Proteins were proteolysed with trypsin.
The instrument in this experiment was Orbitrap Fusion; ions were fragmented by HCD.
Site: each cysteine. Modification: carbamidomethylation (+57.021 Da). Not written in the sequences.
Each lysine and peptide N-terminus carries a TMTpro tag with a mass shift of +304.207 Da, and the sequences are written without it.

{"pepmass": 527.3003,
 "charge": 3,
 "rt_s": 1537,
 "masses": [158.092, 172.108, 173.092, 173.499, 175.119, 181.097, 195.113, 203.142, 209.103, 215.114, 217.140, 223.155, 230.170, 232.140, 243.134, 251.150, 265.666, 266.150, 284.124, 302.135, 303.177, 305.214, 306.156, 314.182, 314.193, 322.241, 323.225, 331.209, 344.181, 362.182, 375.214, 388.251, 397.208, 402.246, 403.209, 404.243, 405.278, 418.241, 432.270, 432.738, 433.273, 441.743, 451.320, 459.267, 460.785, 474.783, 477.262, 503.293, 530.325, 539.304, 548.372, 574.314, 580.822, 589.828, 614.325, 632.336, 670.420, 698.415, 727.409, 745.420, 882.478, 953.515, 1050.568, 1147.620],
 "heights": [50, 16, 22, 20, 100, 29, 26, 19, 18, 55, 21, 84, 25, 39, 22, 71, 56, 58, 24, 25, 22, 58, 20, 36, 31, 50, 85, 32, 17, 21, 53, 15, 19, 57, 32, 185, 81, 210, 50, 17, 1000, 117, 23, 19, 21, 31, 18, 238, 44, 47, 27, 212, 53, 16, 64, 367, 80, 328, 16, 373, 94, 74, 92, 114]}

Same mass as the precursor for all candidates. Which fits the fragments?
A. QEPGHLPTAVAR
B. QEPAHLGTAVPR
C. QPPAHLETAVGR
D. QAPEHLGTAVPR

Select C (QPPAHLETAVGR). Matching b and y ions: 4 for A, 4 for B, 21 for C and 4 for D.

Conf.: 99%
Labelled peaks: {"158.092": "y(1)-NH3", "173.092": "int(TA)", "175.119": "y(1)", "195.113": "int(PP)", "209.103": "int(AH)", "215.114": "y(2)-NH3", "223.155": "int(HL-CO)", "232.140": "y(2)", "243.134": "int(LE)", "251.150": "int(HL)", "266.150": "int(PPA)", "284.124": "int(ETA-H2O)", "302.135": "int(ETA)", "305.214": "tag ion", "306.156": "int(PAH)", "314.182": "y(3)-NH3", "331.209": "y(3)", "344.181": "int(LET)", "402.246": "y(4)", "403.209": "int(PPAH)", "405.278": "a(1)", "418.241": "b(5)++", "432.738": "y(8)-H2O++", "433.273": "b(1)", "441.743": "y(8)++", "474.783": "b(6)++", "477.262": "y(9)++", "503.293": "y(5)", "530.325": "b(2)", "539.304": "b(7)++", "574.314": "y(11)++", "580.822": "b(8)-H2O++", "589.828": "b(8)++", "614.325": "y(6)-H2O", "632.336": "y(6)", "670.420": "a(4)", "698.415": "b(4)", "727.409": "y(7)-H2O", "745.420": "y(7)", "882.478": "y(8)", "953.515": "y(9)", "1050.568": "y(10)", "1147.620": "y(11)"}